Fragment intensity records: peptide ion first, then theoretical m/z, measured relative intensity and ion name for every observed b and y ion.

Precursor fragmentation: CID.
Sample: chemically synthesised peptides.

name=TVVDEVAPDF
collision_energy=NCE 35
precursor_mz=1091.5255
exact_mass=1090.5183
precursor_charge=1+
mass	INTENSITY	Ion
378.166	92	y(3)
415.219	66	b(4)
449.203	211	y(4)
544.261	53	b(5)
548.271	13	y(5)
643.330	145	b(6)
714.367	1000	b(7)
792.341	26	y(7)
811.420	39	b(8)
891.409	26	y(8)
926.447	92	b(9)

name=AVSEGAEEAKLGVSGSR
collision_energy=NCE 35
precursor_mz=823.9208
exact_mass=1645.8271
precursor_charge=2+
mass	INTENSITY	Ion
258.145	20	b(3)
319.172	40	y(3)
387.187	30	b(4)
406.204	250	y(4)
437.759	10	y(9)^2
444.209	10	b(5)
502.280	10	y(10)^2
505.273	90	y(5)
515.246	20	b(6)
562.294	780	y(6)
566.801	50	y(11)^2
602.320	40	y(12)^2
621.322	20	b(13)^2
630.831	420	y(13)^2
644.289	60	b(7)
675.378	670	y(7)
695.352	210	y(14)^2
738.868	1000	y(15)^2
773.331	120	b(8)
788.402	90	y(16)^2
803.473	380	y(8)
844.368	100	b(9)
874.510	450	y(9)
972.463	40	b(10)
1003.553	390	y(10)
1085.547	340	b(11)
1132.596	300	y(11)
1142.569	60	b(12)
1203.633	110	y(12)
1241.637	130	b(13)
1260.654	250	y(13)
1328.669	40	b(14)
1389.697	30	y(14)
1472.723	20	b(16)
1476.729	60	y(15)

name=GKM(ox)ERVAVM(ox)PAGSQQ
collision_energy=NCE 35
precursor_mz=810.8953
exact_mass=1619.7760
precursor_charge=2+
mass	INTENSITY	Ion
419.188	57	y(4)
587.278	943	y(6)
601.805	29	b(11)^2
618.303	57	b(5)
630.315	29	b(12)^2
673.831	86	b(13)^2
717.371	143	b(6)
718.337	57	y(13)^2
734.314	371	y(7)
737.861	371	b(14)^2
788.408	171	b(7)
833.382	57	y(8)
887.477	686	b(8)
904.419	57	y(9)
1003.488	29	y(10)
1034.512	1000	b(9)
1159.589	57	y(11)
1202.602	171	b(11)
1259.624	57	b(12)
1346.656	57	b(13)

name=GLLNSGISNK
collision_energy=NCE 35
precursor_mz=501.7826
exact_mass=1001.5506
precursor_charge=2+
mass	INTENSITY	Ion
147.113	62	y(1)
171.113	125	b(2)
261.156	125	y(2)
284.197	188	b(3)
348.188	219	y(3)
398.240	94	b(4)
416.730	1000	y(8)^2
461.272	62	y(4)
473.272	625	y(9)^2
485.272	188	b(5)
518.293	156	y(5)
605.325	219	y(6)
655.377	62	b(7)
719.368	344	y(7)
742.409	94	b(8)
832.452	188	y(8)
856.452	250	b(9)